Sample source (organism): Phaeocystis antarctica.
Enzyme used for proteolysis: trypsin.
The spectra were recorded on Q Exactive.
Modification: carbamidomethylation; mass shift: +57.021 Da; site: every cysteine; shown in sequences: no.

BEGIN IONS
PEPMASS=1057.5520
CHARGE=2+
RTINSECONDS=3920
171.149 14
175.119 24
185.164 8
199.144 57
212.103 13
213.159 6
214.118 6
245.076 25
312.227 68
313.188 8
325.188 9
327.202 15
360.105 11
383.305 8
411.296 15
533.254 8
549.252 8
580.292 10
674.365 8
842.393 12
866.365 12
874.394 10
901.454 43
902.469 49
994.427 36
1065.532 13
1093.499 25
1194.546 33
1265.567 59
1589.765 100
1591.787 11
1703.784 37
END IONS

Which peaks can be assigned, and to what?
y1 +R (175.12), y5 (549.25), y8 +TSE (866.37), y9 +Q (994.43), y10 +V (1093.50), y11 +T (1194.55), y12 +A (1265.57), y15 +PNI (1589.77), y16 +N (1703.78), b2 +VV (199.14), b3 +L (312.23), b4 +V (411.30), a2 (171.15), int(VL-CO) (185.16), int(NP) (212.10), int(VL) (213.16), int(VN) (214.12), int(PNI) (325.19), int(LVN) (327.20)

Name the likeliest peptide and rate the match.
VVLVNPNIATVQTSEGMADR (0.99)